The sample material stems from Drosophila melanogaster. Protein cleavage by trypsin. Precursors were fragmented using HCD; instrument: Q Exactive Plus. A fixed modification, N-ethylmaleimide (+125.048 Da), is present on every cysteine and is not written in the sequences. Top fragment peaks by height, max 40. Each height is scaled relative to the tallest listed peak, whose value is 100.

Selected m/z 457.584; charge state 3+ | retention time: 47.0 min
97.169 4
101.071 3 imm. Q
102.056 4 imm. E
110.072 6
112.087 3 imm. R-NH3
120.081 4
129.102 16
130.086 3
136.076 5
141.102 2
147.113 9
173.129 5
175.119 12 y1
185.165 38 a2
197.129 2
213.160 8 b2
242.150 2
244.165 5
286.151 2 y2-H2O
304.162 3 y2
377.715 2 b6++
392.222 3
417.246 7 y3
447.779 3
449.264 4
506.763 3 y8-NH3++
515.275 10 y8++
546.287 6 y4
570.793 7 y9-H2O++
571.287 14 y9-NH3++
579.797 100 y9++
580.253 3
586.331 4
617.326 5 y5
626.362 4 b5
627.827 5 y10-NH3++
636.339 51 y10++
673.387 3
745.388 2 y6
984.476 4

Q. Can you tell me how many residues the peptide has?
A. It has 11 residues.

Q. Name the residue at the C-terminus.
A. Residue: arginine (R).

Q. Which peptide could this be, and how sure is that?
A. VIERQQAELER
Probability: 99%

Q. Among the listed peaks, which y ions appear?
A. y1, y2, y3, y4, y5, y6, y8, y9 and y10.